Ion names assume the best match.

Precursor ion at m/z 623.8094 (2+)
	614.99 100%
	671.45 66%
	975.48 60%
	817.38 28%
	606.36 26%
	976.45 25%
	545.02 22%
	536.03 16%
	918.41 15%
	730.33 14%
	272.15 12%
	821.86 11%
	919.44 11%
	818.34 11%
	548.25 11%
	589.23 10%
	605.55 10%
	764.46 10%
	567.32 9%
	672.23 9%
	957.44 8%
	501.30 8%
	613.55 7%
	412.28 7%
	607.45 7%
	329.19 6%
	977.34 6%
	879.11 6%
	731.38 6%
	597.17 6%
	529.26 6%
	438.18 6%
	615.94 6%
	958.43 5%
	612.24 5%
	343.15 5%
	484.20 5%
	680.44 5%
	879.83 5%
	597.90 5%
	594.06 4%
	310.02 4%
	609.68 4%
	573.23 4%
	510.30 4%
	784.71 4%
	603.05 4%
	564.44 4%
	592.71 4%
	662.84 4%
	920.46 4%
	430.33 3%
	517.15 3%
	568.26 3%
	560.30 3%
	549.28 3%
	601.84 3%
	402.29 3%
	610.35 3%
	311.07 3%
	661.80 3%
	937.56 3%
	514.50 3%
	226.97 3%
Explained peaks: 438.18 is y3 +QYK, 567.32 is y4 +E, 730.33 is y5 +Y, 817.38 is y6 +S, 918.41 is y7 +T, 975.48 is y8 +G, 545.02 is y9++ +I, 573.23 is y10++ +G, 272.15 is b3 +TGI, 329.19 is b4 +G, 430.33 is b5 +T, 680.44 is b7 +SY, 937.56 is b9 +EQ, 957.44 is y8-H2O, 412.28 is b5-H2O, 614.99 is parent-H2O++, 568.26 is y4 isotope, 731.38 is y5 isotope, 818.34 is y6 isotope, 976.45 is y8 isotope
Matches: {"TGIGTSYEQYK": "99%"}
Precursor mass error: +13.2 ppm
Explained intensity: 51%
Bonds covered: 9 of 10

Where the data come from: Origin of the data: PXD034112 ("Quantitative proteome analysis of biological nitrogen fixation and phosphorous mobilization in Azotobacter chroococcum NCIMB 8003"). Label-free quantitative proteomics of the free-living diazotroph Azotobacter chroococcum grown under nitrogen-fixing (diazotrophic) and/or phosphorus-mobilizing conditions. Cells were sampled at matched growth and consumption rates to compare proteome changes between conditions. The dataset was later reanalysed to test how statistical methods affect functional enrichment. Sample details: organism: Azotobacter chroococcum; strain: NCIMB 8003; material: cells. For digestion, trypsin was used. Measured on Orbitrap Fusion (CID). Fragments were measured at unit resolution, so match them within 0.5 m/z.